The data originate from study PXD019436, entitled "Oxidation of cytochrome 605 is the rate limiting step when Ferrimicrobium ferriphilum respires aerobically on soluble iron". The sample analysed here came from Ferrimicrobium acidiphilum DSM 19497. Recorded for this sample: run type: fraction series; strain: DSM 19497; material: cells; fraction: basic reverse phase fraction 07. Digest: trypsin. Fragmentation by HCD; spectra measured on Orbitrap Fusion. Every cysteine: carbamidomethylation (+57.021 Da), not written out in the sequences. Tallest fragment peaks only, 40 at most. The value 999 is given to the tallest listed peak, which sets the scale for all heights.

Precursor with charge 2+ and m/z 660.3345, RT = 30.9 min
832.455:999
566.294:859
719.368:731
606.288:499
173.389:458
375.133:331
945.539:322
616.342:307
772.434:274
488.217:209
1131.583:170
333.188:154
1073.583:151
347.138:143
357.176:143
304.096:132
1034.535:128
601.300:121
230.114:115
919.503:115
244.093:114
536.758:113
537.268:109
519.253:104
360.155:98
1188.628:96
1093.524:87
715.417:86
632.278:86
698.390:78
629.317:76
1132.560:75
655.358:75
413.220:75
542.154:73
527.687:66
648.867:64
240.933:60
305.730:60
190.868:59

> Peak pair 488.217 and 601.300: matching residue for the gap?
The distance between the peaks is 113.083, which fits the residue mass of leucine or isoleucine (L/I), 113.084.

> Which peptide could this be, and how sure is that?
MDGAIILSAN(deam)GTR
Chance of being right: 98%

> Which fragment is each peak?
y3 (333.188), y5 (519.253), y6 (606.288), y7 (719.368), y8 (832.455), y9 (945.539), y11 (1073.583), y12 (1188.628), b3 (304.096), b4 (375.133), b5 (488.217), b6 (601.300), a4 (347.138), DGA internal (244.093), DGAI internal (357.176)

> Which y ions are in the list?
y3, y5, y6, y7, y8, y9, y11 and y12.

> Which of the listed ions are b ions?
b3, b4, b5 and b6.